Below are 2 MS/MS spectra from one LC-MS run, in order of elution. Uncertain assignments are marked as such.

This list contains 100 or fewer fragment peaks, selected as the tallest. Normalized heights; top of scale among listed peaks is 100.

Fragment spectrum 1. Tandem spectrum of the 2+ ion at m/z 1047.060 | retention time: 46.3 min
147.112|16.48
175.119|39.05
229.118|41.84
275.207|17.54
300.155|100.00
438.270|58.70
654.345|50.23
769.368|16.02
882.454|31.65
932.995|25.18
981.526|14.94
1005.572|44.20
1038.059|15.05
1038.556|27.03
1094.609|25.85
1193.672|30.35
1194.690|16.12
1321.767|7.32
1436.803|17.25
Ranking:
1) IDALN(+0.98)EN(+0.98)KVLVLDTDYKK (confidence 65%)
2) IDALNEN(+0.98)KVLVLDTDYKK via the M+1 peak (confidence 30%)
Ion assignments for the leading candidate: 147.11 y1 | 275.21 y2 | 438.27 y3 | 654.35 y5 | 769.37 y6 | 882.45 y7 | 981.53 y8 | 1094.61 y9 | 1193.67 y10 | 1321.77 y11 | 1436.80 y12 | 933.00 y16^2 | 229.12 b2 | 300.16 b3

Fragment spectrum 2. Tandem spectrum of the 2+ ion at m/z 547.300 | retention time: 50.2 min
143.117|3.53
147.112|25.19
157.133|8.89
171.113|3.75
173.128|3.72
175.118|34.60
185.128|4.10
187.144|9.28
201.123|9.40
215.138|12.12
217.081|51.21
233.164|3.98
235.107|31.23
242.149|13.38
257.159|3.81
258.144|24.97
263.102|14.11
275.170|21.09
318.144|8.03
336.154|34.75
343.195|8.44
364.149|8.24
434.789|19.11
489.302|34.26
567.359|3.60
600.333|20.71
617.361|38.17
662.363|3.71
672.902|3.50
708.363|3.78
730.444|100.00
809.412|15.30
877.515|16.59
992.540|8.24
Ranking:
1) TN(+0.98)FLQTLQK (confidence 99%)
Matched intensity: 79%; Cleavages seen: 7 of 8; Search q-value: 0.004
Ion assignments: 147.11 y1 | 275.17 y2 | 489.30 y4 | 617.36 y5 | 730.44 y6 | 877.52 y7 | 992.54 y8 | 217.08 b2 | 364.15 b3 | 257.16 y2-H2O | 258.14 y2-NH3 | 600.33 y5-NH3 | 336.15 a3 | 187.14 TL-CO internal | 215.14 TL internal | 235.11 N(+0.98)F-CO internal | 242.15 LQ internal | 263.10 N(+0.98)F internal | 343.20 LQT internal

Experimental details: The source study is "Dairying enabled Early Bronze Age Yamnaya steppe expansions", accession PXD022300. Ancient dental calculus from individuals of the western Eurasian steppe, from the Eneolithic to the Late Bronze Age, was analysed by shotgun palaeoproteomics. The aim was to detect dietary milk proteins and their animal source, and to test whether dairying began at the start of the Early Bronze Age. Each run is one individual's calculus extract. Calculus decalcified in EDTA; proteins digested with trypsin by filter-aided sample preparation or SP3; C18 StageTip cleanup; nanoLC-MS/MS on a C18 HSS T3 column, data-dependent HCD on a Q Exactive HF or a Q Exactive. Protease for the digest: trypsin. Spectra from Q Exactive HF.